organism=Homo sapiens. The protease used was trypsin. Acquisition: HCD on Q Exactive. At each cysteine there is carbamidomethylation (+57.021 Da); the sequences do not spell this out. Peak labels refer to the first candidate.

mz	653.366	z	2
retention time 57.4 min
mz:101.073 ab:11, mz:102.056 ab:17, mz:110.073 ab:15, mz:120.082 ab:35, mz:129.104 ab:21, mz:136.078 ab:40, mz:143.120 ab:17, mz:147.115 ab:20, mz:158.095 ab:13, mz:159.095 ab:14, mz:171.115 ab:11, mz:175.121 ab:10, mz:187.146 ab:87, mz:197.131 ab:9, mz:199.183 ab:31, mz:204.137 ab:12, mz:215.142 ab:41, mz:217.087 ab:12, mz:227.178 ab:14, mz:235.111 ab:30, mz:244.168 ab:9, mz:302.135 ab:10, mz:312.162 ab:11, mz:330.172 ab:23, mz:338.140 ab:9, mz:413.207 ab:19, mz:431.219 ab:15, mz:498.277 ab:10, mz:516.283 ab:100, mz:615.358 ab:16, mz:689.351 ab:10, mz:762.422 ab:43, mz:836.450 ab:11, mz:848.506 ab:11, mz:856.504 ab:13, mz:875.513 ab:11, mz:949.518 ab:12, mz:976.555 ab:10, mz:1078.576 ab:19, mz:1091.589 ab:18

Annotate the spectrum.
120.082: immonium F, 129.104: y1-H2O, 147.115: y1, 187.146: a2, 197.131: b2-H2O, 204.137: y2, 215.142: b2, 217.087: DT internal, 312.162: b3-H2O, 330.172: b3, 413.207: b4-H2O, 431.219: b4, 498.277: y5-H2O, 516.283: y5, 615.358: y6, 762.422: y7, 875.513: y8, 976.555: y9, 1091.589: y10

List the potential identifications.
TLDTIFVPNTGK (prob. 0.99)

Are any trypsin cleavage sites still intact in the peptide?
There are none.